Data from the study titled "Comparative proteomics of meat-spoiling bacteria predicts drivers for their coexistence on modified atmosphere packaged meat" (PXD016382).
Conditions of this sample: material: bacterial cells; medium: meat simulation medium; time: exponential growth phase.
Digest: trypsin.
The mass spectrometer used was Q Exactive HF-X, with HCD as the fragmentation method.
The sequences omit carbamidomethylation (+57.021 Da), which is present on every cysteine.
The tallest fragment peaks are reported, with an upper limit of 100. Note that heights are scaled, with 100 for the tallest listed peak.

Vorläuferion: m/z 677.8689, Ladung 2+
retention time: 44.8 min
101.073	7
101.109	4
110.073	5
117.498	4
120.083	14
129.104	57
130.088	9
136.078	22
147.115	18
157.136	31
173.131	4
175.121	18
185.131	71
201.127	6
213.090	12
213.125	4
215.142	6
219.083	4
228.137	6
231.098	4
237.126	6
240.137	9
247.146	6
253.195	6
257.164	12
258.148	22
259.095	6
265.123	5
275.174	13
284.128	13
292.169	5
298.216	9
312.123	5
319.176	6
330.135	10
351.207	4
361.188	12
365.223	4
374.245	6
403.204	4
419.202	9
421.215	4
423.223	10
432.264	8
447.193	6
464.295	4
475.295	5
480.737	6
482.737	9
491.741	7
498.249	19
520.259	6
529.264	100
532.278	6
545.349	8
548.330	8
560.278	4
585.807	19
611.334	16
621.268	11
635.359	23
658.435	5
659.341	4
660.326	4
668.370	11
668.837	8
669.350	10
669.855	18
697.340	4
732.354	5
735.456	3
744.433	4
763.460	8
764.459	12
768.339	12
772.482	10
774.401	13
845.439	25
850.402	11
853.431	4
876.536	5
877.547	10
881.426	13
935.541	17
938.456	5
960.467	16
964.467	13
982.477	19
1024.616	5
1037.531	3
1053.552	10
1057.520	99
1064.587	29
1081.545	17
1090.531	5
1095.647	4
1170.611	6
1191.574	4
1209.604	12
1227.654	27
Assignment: ALLPDAYLHGER
How sure: 0.99
Next best: none close
PTMs: none
Chemical formula: C61H95N17O18
Neutral mass: 1353.723 Da
Order not shown by the fragments: A1-L2, G10-E11
Assigned peaks: 529.264 y9^2; 1057.520 y9; 185.131 b2; 157.136 a2; 845.439 y7; 136.078 immonium Y; 498.249 y4; 585.807 y10^2; 175.121 y1; 960.467 y8; 611.334 y5; 774.401 y6; 284.128 internal PDA; 213.090 internal PD; 361.188 y3; 423.223 y7^2; 669.350 prec-17^2; 298.216 b3; 447.193 internal PDAY; 520.259 y9-18^2; 480.737 y8^2; 1170.611 y10; 110.073 immonium H; 560.278 internal PDAYL; 697.340 internal PDAYLH
Another precursor seems to contribute: RFDSDFLTVQK (2+), giving 147.115 y1; 275.174 y2; 374.245 y3; 475.295 y4; 621.268 b5; 768.339 b6; 881.426 b7; 982.477 b8; 1081.545 b9; 1209.604 b10